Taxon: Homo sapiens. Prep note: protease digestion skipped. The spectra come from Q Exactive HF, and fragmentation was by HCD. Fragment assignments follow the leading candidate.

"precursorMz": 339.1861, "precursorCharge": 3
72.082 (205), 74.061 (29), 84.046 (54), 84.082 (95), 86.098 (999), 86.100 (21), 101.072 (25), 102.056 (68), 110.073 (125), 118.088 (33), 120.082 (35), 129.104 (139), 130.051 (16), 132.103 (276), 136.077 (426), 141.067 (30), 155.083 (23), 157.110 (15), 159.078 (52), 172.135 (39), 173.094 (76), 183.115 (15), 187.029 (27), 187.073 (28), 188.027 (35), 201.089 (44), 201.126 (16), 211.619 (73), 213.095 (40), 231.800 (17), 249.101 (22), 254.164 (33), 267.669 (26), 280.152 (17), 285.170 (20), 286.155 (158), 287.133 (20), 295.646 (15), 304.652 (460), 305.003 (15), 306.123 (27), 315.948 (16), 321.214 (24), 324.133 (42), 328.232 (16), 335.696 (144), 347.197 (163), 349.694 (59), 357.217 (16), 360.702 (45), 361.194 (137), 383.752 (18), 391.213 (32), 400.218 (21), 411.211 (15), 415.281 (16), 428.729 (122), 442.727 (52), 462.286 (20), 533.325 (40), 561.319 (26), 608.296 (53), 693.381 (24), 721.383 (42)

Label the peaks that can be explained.
* 132.103 = y1 +L
* 187.073 = b2 +GE
* 324.133 = b3 +H
* 608.296 = b6 +AGR
* 304.652 = b6^2+
* 721.383 = b7 +I
* 361.194 = b7^2+
* 442.727 = b8^2+ +Y
* 306.123 = b3-H2O
* 295.646 = b6-H2O^2+
* 159.078 = a2
* 693.381 = a7
* 285.170 = int AGR
* 84.046 = immonium E-H2O
* 86.098 = immonium L/I
* 102.056 = immonium E
* 110.073 = immonium H
* 136.077 = immonium Y

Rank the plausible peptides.
GEHAGRIYL
Posterior probability: 98%
Not ruled out: none

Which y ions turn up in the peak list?
y1.

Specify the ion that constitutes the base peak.
That peak, m/z 86.098, is immonium L/I: the immonium ion of leucine or isoleucine.

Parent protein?
Enhancer of mRNA-decapping protein 3 (EDC3, Q96F86), residues 468 to 476.